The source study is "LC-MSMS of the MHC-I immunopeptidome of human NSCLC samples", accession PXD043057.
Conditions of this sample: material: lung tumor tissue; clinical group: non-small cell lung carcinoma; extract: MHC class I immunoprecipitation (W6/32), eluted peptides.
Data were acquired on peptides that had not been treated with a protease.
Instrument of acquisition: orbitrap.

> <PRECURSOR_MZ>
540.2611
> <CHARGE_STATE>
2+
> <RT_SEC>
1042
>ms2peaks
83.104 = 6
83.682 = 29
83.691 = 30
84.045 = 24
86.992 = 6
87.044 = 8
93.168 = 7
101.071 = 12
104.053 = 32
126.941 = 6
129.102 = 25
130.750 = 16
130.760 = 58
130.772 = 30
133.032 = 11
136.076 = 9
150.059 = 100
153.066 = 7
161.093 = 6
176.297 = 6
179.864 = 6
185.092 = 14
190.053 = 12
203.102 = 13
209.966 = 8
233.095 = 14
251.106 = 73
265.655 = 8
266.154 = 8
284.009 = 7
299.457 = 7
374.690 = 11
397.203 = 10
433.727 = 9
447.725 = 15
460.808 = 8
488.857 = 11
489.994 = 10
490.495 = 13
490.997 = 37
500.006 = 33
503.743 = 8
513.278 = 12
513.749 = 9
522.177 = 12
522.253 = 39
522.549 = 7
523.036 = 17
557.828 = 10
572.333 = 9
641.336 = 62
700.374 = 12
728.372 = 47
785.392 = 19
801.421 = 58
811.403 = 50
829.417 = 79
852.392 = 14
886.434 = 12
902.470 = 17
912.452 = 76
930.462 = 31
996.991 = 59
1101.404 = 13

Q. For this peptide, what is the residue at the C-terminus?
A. Methionine, written M.

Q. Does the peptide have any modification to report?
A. No, nothing to report.

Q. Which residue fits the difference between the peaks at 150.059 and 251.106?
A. The difference is 101.047, which corresponds to threonine (T), residue mass 101.048.

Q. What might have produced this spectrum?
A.
  VQREQSTTM (99%)

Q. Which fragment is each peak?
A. immonium E-H2O 84.05; immonium Q 101.07; immonium M 104.05; y1 150.06; internal TT-H2O 185.09; internal TT 203.10; y2-H2O 233.10; y2 251.11; b4 513.28; b5 641.34; a6 700.37; b6 728.37; a7 801.42; b7-H2O 811.40; b7 829.42; y7 852.39; a8 902.47; b8-H2O 912.45; b8 930.46